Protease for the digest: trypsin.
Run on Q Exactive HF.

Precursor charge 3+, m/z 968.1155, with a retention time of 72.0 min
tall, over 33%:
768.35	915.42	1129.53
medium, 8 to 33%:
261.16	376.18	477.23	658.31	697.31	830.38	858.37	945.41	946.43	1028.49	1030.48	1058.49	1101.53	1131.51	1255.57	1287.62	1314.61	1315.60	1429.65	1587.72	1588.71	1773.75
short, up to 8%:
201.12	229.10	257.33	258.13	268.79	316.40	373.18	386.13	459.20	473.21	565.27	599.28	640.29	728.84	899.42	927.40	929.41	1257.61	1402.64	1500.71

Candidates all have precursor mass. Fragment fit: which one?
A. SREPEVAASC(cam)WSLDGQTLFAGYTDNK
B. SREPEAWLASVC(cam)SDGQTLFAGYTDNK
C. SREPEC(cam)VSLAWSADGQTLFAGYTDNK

C: SREPEC(cam)VSLAWSADGQTLFAGYTDNK. b and y ions that find a matching peak: 15 for A, 15 for B and 25 for C.

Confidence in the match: strong
Also possible: SREPEC(cam)VSLAWSADGTQLFAGYTDNK (very weak)
Peak annotations for the first candidate: 201.12 = int. SL; 258.13 = int. AW; 261.16 = y2; 373.18 = b3; 376.18 = y3; 473.21 = b8^2; 477.23 = y4; 565.27 = b10^2; 599.28 = b5; 640.29 = y5; 658.31 = b11^2; 697.31 = y6; 768.35 = y7; 830.38 = a7; 858.37 = b7; 915.42 = y8; 927.40 = b8-H2O; 929.41 = b17-NH3^2; 945.41 = b8; 1028.49 = y9; 1058.49 = b9; 1101.53 = a10; 1129.53 = b10; 1255.57 = b23-NH3^2; 1257.61 = y11; 1287.62 = a11; 1314.61 = y12; 1315.60 = b11; 1402.64 = b12; 1429.65 = y13; 1500.71 = y14; 1587.72 = y15; 1588.71 = b14